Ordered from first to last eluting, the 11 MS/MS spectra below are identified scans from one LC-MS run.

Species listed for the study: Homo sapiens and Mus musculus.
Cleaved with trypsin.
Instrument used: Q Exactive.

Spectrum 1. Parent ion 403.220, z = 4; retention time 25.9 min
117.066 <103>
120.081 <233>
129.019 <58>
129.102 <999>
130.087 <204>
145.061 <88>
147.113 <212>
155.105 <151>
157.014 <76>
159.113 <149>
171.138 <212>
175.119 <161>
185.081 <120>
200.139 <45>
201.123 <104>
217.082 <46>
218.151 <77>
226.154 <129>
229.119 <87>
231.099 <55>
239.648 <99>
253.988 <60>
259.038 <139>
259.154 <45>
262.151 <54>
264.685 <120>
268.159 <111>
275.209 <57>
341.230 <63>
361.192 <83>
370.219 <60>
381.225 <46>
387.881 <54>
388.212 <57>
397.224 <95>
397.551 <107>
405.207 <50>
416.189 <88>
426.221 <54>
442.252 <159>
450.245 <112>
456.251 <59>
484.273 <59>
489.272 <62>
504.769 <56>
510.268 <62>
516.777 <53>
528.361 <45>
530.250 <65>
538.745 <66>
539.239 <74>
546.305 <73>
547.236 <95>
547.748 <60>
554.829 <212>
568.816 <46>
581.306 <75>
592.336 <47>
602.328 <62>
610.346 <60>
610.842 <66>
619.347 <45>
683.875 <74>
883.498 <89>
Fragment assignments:
y1 +K: 147.113
y4 +PKR: 528.361
y4++: 264.685
y7 +PEE: 883.498
y7++: 442.252
y9++ +PK: 554.829
y9+++: 370.219
y10++ +E: 619.347
y11++ +E: 683.875
y11+++: 456.251
y12+++ +V: 489.272
b2 +GS: 145.061
y1-H2O: 129.102
y1-NH3: 130.087
y10-H2O++: 610.346
y10-NH3++: 610.842
a2: 117.066
Top hit: GSVEEPKPEEPKRK [almost certain, 98%]
Modified residues: none; Organism: Homo sapiens

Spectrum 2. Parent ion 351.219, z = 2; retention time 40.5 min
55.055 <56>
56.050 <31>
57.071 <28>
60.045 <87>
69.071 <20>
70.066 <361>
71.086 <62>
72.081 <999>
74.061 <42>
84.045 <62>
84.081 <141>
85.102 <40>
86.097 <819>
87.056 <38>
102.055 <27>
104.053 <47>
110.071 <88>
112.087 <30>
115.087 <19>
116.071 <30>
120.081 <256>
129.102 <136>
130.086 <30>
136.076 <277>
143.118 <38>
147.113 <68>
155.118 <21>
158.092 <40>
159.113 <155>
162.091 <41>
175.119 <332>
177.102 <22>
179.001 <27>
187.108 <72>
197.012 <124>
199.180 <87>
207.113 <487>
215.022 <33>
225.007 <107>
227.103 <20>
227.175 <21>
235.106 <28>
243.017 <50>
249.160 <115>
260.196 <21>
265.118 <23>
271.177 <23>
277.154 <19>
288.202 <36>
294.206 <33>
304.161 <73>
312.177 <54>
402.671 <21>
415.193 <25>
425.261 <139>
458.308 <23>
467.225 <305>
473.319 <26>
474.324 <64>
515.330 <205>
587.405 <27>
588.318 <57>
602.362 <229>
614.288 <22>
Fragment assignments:
y1 +R: 175.119
y2 +L: 288.202
y4 +GI: 458.308
y5 +G: 515.330
y6 +S: 602.362
b2 +VS: 187.108
y1-NH3: 158.092
y2-NH3: 271.177
a2: 159.113
int IL-CO: 199.180
int IL: 227.175
imm(S): 60.045
imm(V): 72.081
imm(L/I): 86.097
imm(R-NH3): 112.087
Top hit: VSGGILR [almost certain, 98%]
Modified residues: none

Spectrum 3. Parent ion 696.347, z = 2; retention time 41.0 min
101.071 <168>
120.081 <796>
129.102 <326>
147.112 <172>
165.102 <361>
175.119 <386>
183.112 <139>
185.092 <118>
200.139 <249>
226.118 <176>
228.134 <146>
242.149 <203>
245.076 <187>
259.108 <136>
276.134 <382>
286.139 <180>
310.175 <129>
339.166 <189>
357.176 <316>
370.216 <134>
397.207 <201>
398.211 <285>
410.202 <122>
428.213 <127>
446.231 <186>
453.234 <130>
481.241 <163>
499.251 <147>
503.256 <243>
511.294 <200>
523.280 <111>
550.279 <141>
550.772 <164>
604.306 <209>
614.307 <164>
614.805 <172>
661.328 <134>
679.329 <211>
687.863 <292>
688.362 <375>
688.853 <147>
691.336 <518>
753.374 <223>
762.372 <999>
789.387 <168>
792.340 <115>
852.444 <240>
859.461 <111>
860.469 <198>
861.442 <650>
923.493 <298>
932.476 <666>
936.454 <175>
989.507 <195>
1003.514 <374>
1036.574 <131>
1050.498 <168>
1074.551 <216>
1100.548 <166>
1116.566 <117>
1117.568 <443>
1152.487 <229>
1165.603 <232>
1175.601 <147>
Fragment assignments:
y1 +R: 175.119
y7: 859.461
y9 +QE: 1116.566
b2 +FQ: 276.134
y9-NH3++: 550.279
y10-NH3++: 614.307
b2-NH3: 259.108
imm(Q): 101.071
imm(F): 120.081
y10-NH3++ 13C: 614.805
Top hit: FQQENEELKAR [highly likely, 90%]
Modified residues: none

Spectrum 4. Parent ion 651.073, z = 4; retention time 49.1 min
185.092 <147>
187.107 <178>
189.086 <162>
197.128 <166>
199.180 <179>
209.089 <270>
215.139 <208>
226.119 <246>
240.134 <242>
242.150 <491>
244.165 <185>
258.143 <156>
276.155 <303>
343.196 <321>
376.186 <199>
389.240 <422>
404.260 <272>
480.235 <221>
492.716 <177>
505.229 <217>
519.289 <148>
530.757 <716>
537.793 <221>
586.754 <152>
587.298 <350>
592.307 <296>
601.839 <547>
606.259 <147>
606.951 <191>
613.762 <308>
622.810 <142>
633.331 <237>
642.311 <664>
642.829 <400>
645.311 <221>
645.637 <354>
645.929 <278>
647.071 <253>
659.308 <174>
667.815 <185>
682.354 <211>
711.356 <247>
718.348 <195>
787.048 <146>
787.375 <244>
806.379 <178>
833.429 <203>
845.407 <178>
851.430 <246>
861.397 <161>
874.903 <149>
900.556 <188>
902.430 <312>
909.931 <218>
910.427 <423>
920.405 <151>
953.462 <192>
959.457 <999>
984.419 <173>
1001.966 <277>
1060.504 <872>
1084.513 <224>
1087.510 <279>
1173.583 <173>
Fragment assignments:
y6: 711.356
y8 +NQ: 953.462
y9 +M: 1084.513
y15++: 861.397
y16++ +P: 909.931
y16+++: 606.951
y18++ +PS: 1001.966
y21+++ +VEK: 787.048
y4-H2O: 519.289
b2-NH3: 226.119
b12-H2O++: 633.331
b13-NH3++: 682.354
y21+++ 13C: 787.375
y16++ 13C: 910.427
Top hit: NKVEKPSPSTTNPHMNQSSNYLK [highly likely, 90%]
Modified residues: none; Organism: Homo sapiens

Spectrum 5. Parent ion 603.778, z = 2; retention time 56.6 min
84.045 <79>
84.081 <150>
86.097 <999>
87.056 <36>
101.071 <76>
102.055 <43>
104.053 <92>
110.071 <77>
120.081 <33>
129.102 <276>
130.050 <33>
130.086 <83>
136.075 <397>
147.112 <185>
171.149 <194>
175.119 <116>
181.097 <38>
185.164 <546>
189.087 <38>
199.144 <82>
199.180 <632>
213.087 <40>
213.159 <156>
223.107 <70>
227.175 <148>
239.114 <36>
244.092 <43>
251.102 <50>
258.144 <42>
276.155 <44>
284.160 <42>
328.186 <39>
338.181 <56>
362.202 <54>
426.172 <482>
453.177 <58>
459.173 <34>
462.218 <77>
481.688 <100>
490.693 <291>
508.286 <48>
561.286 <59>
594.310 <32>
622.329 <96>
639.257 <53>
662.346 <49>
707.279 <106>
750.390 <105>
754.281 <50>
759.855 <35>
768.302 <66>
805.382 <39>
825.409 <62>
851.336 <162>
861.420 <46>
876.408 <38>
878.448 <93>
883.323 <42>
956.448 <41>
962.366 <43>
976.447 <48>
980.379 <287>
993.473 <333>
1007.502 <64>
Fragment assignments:
y1 +K: 147.112
y3 +SQ: 362.202
y6 +NSV: 662.346
y7 +Y: 825.409
y8 +M: 956.448
b2 +YS: 251.102
y1-H2O: 129.102
y1-NH3: 130.086
y2-NH3: 258.144
a2: 223.107
imm(Q-NH3): 84.045
imm(K-NH3): 84.081
imm(N): 87.056
imm(Q): 101.071
imm(M): 104.053
imm(Y): 136.075
Top hit: YSMYNSVSQK [highly likely, 90%]
Modified residues: none; Organism: Homo sapiens

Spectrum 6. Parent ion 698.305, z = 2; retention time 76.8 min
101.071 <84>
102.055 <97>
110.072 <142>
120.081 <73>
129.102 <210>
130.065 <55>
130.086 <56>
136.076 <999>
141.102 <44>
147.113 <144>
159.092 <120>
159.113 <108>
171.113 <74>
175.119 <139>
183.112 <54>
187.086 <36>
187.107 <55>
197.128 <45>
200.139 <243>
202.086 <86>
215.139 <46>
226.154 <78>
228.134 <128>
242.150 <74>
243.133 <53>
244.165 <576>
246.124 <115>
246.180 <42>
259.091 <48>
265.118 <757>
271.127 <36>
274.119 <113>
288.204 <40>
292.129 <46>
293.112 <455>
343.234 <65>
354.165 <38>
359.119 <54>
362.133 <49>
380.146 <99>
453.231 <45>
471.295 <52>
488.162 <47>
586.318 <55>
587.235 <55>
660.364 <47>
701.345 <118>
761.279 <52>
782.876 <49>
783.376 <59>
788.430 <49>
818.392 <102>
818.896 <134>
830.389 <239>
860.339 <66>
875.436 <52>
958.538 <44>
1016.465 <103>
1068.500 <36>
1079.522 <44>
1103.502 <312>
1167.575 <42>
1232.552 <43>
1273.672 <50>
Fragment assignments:
y1 +K: 147.113
y2 +P: 244.165
y3 +V: 343.234
y4 +Q: 471.295
y5 +D: 586.318
y6 +D: 701.345
y7 +E: 830.389
y8 +W: 1016.465
y9 +S: 1103.502
y10 +E: 1232.552
b2 +YE: 293.112
b3 +S: 380.146
y1-H2O: 129.102
y1-NH3: 130.086
y2-H2O: 226.154
b3-H2O: 362.133
a2: 265.118
int VP: 197.128
int QV-CO: 200.139
int QV: 228.134
int SW-CO: 246.124
int SW: 274.119
int DDQ: 359.119
int EDDQ: 488.162
imm(Q): 101.071
imm(E): 102.055
imm(Y): 136.076
imm(W): 159.092
Top hit: YESWEDDQVPK [almost certain, 99%]
Modified residues: none; Organism: Homo sapiens

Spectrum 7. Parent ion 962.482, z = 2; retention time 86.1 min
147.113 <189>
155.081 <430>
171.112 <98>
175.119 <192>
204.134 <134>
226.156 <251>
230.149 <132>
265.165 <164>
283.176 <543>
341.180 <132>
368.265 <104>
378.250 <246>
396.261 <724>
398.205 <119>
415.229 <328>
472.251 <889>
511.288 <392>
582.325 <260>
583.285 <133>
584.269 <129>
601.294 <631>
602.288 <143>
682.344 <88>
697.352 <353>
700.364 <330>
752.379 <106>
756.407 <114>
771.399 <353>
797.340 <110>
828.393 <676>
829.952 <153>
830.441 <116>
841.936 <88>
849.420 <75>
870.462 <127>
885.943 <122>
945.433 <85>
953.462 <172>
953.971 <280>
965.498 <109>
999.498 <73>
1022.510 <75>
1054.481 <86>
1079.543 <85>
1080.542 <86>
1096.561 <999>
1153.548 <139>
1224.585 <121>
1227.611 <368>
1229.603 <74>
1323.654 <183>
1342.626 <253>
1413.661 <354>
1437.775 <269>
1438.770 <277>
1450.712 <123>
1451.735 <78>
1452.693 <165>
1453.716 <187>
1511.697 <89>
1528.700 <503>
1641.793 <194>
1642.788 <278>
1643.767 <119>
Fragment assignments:
y1 +K: 147.113
y2 +G: 204.134
y4 +PN: 415.229
y5 +G: 472.251
y6 +E: 601.294
y7 +V: 700.364
y8 +A: 771.399
y9 +V: 870.462
y10 +E: 999.498
y11 +P: 1096.561
y12 +M: 1227.611
y13 +D: 1342.626
y14 +A: 1413.661
y15 +D: 1528.700
y16 +L: 1641.793
b2 +GP: 155.081
b3 +K: 283.176
b4 +L: 396.261
b5 +D: 511.288
b6 +A: 582.325
b7 +D: 697.352
b8 +M: 828.393
b10 +PE: 1054.481
b11 +V: 1153.548
b12 +A: 1224.585
b13 +V: 1323.654
b14 +E: 1452.693
y4-NH3: 398.205
y6-H2O: 583.285
y6-NH3: 584.269
y7-H2O: 682.344
y11-NH3: 1079.543
b3-H2O: 265.165
b4-H2O: 378.250
a4: 368.265
prec-H2O++: 953.462
prec-NH3++: 953.971
int VA: 171.112
int PK: 226.156
y11-NH3 13C: 1080.542
y16 13C: 1642.788
Top hit: GPKLDADMPEVAVEGPNGK [almost certain, 99%]
Modified residues: none; Organism: Homo sapiens

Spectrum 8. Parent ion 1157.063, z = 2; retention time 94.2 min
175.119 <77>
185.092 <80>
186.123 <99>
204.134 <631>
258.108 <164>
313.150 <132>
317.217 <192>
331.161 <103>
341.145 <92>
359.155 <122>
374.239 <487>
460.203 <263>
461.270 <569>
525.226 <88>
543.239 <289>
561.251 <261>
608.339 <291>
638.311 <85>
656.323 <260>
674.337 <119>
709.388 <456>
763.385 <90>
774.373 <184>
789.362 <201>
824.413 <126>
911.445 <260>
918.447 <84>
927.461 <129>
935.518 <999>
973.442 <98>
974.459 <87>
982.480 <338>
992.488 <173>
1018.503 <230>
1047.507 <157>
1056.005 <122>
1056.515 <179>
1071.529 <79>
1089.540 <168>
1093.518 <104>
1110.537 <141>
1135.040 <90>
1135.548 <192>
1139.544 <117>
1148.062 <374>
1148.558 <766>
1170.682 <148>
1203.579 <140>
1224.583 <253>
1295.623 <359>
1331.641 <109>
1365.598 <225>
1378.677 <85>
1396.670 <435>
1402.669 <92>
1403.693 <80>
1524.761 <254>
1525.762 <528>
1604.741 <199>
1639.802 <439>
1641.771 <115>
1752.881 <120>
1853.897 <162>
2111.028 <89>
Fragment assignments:
y2 +GK: 204.134
y3 +I: 317.217
y4 +G: 374.239
y5 +S: 461.270
y6 +F: 608.339
y7 +T: 709.388
y8 +D: 824.413
y9 +S: 911.445
y10 +A: 982.480
y11 +Q: 1110.537
y12 +N: 1224.583
y13 +A: 1295.623
y14 +T: 1396.670
y15 +K: 1524.761
y16 +D: 1639.802
y17 +I: 1752.881
y18++ +T: 927.461
y20 +QE: 2111.028
y20++: 1056.005
b3 +TTQ: 331.161
b4 +E: 460.203
b5 +T: 561.251
b6 +I: 674.337
b7 +D: 789.362
b9 +KT: 1018.503
b10 +A: 1089.540
b11 +N: 1203.579
b12 +Q: 1331.641
b13 +A: 1402.669
b15 +SD: 1604.741
y2-H2O: 186.123
y11-NH3: 1093.518
y18-H2O++: 918.447
y20-NH3++: 1047.507
b2-H2O: 185.092
b3-H2O: 313.150
b5-H2O: 543.239
b6-H2O: 656.323
b10-H2O: 1071.529
prec-H2O++: 1148.062
prec-NH3++: 1148.558
int QE: 258.108
int TQE-H2O: 341.145
int TQE: 359.155
y20++ 13C: 1056.515
Top hit: TTQETIDKTANQASDTFSGIGK [almost certain, 99%]
Modified residues: none; Organism: Homo sapiens

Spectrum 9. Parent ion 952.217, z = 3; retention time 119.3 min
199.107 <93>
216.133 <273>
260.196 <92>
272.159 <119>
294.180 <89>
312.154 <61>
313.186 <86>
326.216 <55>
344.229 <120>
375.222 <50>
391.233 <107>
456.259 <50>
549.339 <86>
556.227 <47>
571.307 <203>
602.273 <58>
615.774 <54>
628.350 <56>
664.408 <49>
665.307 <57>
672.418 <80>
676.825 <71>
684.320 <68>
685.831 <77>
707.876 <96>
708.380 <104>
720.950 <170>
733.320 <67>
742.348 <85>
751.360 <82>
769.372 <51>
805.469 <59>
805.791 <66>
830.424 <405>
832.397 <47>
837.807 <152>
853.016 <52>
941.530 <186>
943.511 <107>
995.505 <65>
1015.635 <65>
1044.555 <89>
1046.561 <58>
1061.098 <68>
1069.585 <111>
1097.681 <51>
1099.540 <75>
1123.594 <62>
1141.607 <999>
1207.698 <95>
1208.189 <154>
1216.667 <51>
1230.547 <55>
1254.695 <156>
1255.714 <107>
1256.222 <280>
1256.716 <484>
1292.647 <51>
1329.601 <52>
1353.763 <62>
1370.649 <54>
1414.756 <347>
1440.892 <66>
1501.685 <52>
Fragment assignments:
y2 +LK: 260.196
y3 +D: 375.222
y8: 941.530
y10 +GA: 1069.585
y11 +F: 1216.667
y13 +PT: 1414.756
y13++: 707.876
y20++: 1061.098
y23++ +PPV: 1207.698
y24++ +P: 1256.222
y24+++: 837.807
b2 +SK: 216.133
b3 +K: 344.229
b10: 1015.635
b13++ +PSK: 664.408
b14 +L: 1440.892
b14++: 720.950
b2-NH3: 199.107
b3-H2O: 326.216
int PPV: 294.180
int PSK: 313.186
int PPPV: 391.233
y13++ 13C: 708.380
y24++ 13C: 1256.716
Top hit: SKKPPPVPALPSKLPTFGAPEQLVDLK [highly likely, 90%]
Modified residues: none; Organism: Homo sapiens
Apparently also in the isolation window: VATPVDWKDGDSVMVLPTIPEEEAKK, charge 3, m/z 952.16; its peaks: b3 272.159, y7 830.424, y8 943.511, y9 1044.555, y10 1141.607, y11 1254.695, y12 1353.763, b13 1370.649

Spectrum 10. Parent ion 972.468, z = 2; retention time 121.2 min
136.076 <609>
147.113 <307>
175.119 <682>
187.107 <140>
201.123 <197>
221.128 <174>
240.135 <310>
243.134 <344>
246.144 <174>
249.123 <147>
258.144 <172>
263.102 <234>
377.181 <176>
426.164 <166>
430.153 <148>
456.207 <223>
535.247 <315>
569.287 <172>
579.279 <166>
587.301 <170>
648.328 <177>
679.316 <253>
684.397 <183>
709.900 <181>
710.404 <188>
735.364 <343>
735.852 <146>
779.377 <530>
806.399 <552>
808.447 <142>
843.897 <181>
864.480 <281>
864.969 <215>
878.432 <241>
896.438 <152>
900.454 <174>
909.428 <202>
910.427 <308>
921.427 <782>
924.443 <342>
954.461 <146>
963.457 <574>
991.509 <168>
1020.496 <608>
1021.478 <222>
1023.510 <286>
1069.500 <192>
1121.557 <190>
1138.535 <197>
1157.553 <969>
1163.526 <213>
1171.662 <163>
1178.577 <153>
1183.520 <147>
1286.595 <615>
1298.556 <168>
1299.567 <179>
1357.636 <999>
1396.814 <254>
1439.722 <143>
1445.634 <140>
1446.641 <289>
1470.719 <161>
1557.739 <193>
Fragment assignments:
y1 +R: 175.119
y5: 535.247
y6 +L: 648.328
y7 +S: 735.364
y8 +A: 806.399
y9 +D: 921.427
y10 +V: 1020.496
y11 +H: 1157.553
y11++: 579.279
y12 +E: 1286.595
y13 +A: 1357.636
y13++: 679.316
y14 +I: 1470.719
y14++: 735.852
y15 +S: 1557.739
y15++: 779.377
y16++ +E: 843.897
y17++ +L: 900.454
b3 +GSL: 258.144
b6 +ESI: 587.301
b9 +AEH: 924.443
b10 +V: 1023.510
b11 +D: 1138.535
b3-H2O: 240.135
b5-H2O: 456.207
b6-H2O: 569.287
prec-H2O++: 963.457
int SL: 201.123
int LE: 243.134
Top hit: GSLESIAEHVDASLSGSER [almost certain, 99%]
Modified residues: none; Organism: Homo sapiens

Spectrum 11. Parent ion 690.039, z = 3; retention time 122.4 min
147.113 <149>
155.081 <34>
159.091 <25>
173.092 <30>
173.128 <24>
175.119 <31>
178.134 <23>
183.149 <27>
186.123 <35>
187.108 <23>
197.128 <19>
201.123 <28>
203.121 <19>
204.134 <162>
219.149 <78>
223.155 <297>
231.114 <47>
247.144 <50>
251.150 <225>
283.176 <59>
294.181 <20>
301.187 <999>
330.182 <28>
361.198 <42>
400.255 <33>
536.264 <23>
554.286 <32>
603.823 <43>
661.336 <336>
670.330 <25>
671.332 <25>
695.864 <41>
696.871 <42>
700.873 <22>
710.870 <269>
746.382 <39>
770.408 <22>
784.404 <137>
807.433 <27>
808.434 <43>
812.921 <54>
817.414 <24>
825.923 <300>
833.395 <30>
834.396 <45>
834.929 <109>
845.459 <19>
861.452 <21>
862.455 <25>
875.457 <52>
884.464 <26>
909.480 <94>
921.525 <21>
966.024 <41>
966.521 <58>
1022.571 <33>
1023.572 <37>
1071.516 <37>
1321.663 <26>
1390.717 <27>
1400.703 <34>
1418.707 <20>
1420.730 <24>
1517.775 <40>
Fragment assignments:
y1 +K: 147.113
y2 +G: 204.134
y3 +P: 301.187
y4 +V: 400.255
y15++: 845.459
y16++ +Q: 909.480
y17++ +I: 966.024
b2 +HI: 251.150
b9++: 554.286
b10++ +V: 603.823
b11 +D: 1321.663
b11++: 661.336
b12 +V: 1420.730
b12++: 710.870
b13++ +F: 784.404
b14++ +T: 834.929
b15++ +V: 884.464
y2-H2O: 186.123
y2-NH3: 187.108
y3-H2O: 283.176
b3-H2O: 361.198
b14-H2O++: 825.923
b15-H2O++: 875.457
a2: 223.155
int PG: 155.081
int TV-CO: 173.128
int VP: 197.128
int TV: 201.123
int VF-CO: 219.149
int VF: 247.144
imm(W): 159.091
y17++ 13C: 966.521
Top hit: HIQTLRDWGVDVFTVPGK [almost certain, 99%]
Modified residues: none; Organism: Escherichia coli